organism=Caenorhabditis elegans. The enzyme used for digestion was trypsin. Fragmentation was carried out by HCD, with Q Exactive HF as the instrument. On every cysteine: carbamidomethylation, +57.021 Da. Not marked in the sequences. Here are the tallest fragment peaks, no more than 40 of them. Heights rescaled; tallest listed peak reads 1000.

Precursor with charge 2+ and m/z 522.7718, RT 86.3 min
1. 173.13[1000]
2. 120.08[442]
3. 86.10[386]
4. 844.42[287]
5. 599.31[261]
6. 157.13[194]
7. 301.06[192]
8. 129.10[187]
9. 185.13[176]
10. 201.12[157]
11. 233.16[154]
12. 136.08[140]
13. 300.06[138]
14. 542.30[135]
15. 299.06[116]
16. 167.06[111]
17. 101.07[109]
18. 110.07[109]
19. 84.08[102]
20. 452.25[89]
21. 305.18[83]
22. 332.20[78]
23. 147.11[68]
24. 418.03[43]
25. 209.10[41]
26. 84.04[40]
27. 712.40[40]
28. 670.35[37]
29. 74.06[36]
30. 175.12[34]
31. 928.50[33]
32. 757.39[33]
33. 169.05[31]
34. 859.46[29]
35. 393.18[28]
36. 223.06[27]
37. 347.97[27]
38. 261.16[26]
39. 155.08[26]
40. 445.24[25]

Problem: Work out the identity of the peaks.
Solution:
147.11,y1
305.18,y3
452.25,y4
670.35,y6
757.39,y7
844.42,y8
201.12,b2
129.10,y1-H2O
74.06,a1
173.13,a2
84.08,Imm-K-NH3
120.08,Imm-F

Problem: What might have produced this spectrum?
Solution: TVSSFAFGTK (confident)
Further peaks fit a co-eluting peptide: AIFIGPPGSGK (2+, m/z 522.30): b2 185.13, b3 332.20, y5 445.24, y6 542.30, y7 599.31, y8 712.40